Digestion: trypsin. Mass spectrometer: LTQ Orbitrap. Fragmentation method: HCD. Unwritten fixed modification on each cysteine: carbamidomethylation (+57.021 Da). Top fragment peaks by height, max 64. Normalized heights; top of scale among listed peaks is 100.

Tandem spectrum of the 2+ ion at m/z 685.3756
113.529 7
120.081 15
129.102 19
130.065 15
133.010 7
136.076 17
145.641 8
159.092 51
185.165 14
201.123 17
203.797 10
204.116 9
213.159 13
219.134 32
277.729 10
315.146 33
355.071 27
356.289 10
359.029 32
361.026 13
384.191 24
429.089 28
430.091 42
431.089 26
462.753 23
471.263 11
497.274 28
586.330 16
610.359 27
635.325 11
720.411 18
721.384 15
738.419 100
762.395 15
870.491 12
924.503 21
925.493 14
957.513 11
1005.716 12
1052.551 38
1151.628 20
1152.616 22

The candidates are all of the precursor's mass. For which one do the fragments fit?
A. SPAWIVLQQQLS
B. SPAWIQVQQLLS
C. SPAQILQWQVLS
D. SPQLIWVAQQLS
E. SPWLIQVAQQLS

Option C. Compare the matched b and y ions: 2 for A, 2 for B, 8 for C, 2 for D and 2 for E.

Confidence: 0.99
Peak identities: 159.092 -> W immonium, 185.165 -> int(VL-CO), 201.123 -> y2-H2O, 213.159 -> int(VL), 219.134 -> y2, 315.146 -> int(QW), 384.191 -> b4, 497.274 -> b5, 610.359 -> b6, 720.411 -> b7-H2O, 721.384 -> b7-NH3, 738.419 -> b7, 924.503 -> b8, 1052.551 -> b9, 1151.628 -> b10